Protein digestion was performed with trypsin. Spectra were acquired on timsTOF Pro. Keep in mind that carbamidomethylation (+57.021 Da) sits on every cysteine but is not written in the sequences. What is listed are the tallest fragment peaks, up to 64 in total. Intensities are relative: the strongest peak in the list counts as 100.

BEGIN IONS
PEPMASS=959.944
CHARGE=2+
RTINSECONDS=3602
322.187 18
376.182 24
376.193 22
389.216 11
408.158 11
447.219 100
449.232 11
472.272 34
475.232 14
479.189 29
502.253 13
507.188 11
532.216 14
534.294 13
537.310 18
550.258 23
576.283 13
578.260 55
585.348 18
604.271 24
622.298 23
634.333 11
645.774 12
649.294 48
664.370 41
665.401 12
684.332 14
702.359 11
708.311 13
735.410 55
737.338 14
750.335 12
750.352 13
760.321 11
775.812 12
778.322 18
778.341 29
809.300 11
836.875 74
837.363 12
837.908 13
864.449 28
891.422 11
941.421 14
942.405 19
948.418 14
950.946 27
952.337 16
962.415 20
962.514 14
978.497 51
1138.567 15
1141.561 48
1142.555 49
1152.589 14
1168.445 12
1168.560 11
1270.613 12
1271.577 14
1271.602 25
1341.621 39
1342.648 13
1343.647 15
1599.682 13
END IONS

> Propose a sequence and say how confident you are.
#1 FVEAMAEYNEAQTLFR, secure

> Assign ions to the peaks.
322.187 (y2+), 376.182 (b3+), 447.219 (b4+), 578.260 (b5+), 649.294 (b6+), 664.370 (y5+), 735.410 (y6+), 760.321 (b7-H2O+), 778.341 (b7+), 836.875 (y14++), 864.449 (y7+), 941.421 (b8+), 950.946 (prec-H2O++), 978.497 (y8+), 1141.561 (y9+), 1142.555 (y9+ 13C), 1270.613 (y10+), 1341.621 (y11+)

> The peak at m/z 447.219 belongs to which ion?
m/z 447.219 = b4+; the first 4 residues (FVEA), charge 1+.

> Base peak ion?
Assignment for m/z 447.219: b4+, i.e. the first 4 residues (FVEA), charge 1+.

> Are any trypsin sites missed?
Zero missed sites.

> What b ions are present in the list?
b3, b4, b5, b6, b7 and b8.